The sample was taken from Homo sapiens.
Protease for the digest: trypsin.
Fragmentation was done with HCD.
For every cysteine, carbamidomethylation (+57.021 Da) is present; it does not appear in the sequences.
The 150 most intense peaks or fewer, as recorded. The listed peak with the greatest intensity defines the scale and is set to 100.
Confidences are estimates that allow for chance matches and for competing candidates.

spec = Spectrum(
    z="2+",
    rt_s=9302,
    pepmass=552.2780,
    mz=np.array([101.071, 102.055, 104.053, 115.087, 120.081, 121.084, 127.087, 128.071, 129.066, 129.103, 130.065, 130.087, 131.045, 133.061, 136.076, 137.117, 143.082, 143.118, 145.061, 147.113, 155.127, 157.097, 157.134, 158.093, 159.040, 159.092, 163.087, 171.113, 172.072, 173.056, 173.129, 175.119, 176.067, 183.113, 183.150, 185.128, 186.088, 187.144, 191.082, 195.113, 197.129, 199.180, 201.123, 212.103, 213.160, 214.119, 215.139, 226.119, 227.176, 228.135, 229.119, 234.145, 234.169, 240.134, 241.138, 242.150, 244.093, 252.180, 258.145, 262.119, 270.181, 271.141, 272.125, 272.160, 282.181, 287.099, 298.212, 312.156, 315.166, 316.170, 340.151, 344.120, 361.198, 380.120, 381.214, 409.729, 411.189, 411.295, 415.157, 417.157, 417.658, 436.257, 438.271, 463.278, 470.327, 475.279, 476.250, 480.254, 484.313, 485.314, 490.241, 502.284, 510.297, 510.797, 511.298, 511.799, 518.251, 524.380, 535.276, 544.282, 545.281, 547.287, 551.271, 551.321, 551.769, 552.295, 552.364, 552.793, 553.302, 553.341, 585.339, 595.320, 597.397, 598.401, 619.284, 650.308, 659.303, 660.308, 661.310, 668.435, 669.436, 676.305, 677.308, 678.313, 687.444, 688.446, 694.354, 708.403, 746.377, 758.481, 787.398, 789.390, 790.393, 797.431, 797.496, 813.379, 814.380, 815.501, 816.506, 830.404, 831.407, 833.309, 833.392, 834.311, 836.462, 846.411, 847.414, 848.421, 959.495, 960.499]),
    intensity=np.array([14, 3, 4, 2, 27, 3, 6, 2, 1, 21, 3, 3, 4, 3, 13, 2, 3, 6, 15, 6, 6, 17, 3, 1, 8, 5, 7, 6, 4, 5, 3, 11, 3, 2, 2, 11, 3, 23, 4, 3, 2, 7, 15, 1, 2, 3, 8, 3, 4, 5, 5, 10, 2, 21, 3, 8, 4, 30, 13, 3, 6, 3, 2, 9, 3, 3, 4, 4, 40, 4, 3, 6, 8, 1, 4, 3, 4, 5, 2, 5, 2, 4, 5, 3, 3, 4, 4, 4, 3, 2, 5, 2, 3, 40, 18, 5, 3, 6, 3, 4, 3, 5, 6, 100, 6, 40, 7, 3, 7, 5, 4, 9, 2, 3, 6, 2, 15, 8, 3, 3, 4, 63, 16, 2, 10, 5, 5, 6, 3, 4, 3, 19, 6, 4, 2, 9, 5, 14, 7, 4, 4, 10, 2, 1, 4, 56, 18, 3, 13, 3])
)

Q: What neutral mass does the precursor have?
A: Subtract 1.00728 from the m/z and multiply the result by 2: 1102.541 Da.

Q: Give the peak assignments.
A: 175.119 y1, 361.198 y2, 490.241 y3, 619.284 y4, 676.305 y5, 789.390 y6, 846.411 y7, 959.495 y8, 480.254 y8^2+, 145.061 b1, 258.145 b2, 315.166 b3, 158.093 y1-NH3, 240.134 b2-H2O, 228.135 int GLG, 102.055 immonium E, 159.092 immonium W, 241.138 b2-H2O isotope, 316.170 b3 isotope, 677.308 y5 isotope, 678.313 y5 2nd isotope, 790.393 y6 isotope, 847.414 y7 isotope, 848.421 y7 2nd isotope, 960.499 y8 isotope

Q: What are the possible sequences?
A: (+43.01)-TLGLGEEWR
How sure: secure, 99%

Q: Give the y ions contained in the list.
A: y1, y2, y3, y4, y5, y6, y7 and y8.

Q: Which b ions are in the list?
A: b1, b2 and b3.

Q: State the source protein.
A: Multifunctional procollagen lysine hydroxylase and glycosyltransferase LH3 (PLOD3, O60568), residues 68 to 76.

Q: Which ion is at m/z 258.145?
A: m/z 258.145 = b2; the first 2 residues (TL), charge 1+.